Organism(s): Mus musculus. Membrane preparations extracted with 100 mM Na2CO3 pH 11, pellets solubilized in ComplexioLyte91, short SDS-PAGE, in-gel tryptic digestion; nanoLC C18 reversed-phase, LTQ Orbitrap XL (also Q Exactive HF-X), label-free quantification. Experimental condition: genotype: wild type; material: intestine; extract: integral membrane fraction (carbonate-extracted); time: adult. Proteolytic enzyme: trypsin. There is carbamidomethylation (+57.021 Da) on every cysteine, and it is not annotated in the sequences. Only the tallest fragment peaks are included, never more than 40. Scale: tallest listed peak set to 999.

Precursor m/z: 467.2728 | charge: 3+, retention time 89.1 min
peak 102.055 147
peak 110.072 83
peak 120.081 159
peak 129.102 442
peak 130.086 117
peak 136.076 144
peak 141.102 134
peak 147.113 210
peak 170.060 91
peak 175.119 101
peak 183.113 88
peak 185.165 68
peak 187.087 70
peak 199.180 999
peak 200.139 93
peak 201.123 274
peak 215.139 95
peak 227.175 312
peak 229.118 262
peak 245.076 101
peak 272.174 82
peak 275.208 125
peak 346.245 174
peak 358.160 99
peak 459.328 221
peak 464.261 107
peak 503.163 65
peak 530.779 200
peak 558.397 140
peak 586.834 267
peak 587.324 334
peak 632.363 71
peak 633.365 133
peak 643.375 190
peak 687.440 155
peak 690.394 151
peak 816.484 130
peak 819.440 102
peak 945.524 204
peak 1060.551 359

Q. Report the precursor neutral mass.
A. Result 1398.797 Da; calc: (m/z − 1.00728) × 3.

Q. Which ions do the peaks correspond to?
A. 102.06 imm(E), 129.10 y1-H2O, 130.09 y1-NH3, 147.11 y1, 199.18 a2, 200.14 int AK, 201.12 int LD-CO, 227.18 b2, 229.12 int LD, 245.08 int DE, 275.21 y2, 346.25 y3, 358.16 int LDE, 459.33 y4, 464.26 y8-H2O++, 503.16 int DEEE, 530.78 y9++, 558.40 y5, 587.32 y10++, 687.44 y6, 816.48 y7, 945.52 y8, 1060.55 y9

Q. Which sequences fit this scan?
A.
1) LLLDEEEVLAKK (confidence 99%)

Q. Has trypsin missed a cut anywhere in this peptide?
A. Number missed: 1, directly after K11.